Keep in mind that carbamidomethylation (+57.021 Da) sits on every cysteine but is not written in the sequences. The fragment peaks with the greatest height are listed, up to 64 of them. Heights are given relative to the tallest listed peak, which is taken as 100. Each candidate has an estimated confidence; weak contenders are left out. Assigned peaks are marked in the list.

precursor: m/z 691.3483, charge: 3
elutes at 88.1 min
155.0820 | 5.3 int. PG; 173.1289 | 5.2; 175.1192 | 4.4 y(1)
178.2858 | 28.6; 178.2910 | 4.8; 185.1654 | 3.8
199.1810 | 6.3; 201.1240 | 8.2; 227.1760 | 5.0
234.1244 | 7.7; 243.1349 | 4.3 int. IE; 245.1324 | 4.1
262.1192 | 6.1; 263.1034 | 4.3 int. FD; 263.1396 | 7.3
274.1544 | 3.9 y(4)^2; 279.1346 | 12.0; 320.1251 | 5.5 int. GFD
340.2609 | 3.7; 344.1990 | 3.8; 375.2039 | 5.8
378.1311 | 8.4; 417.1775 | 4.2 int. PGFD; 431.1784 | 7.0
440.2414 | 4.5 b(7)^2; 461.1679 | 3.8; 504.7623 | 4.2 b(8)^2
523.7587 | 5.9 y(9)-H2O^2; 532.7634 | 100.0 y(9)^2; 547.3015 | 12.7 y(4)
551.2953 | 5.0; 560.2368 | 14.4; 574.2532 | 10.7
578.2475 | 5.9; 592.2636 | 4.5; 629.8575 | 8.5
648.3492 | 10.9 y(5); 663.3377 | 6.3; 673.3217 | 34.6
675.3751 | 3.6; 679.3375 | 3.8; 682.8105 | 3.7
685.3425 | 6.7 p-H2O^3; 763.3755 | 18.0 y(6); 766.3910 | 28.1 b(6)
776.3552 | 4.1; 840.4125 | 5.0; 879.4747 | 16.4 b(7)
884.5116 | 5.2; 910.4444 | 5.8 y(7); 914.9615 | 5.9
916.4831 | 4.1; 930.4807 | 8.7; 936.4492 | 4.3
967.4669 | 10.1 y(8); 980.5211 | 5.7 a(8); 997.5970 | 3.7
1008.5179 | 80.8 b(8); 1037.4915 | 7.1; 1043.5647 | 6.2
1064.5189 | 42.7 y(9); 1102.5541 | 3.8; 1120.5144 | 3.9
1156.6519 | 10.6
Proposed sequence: RFSFIDIEPGFDTPQFR, confident, 99%
Theoretical neutral mass: 2071.0163 Da
Mass error: +3.3 ppm
Explained intensity: 56%
Backbone bonds with an ion: 9 of 16
Species: Escherichia coli
Neutral mass: 2071.023 Da

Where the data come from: Species: Escherichia coli. The sample: fraction: peptide SEC fraction 10. The sample was digested using trypsin. Mass spectrometer Orbitrap Fusion Lumos, fragmentation HCD.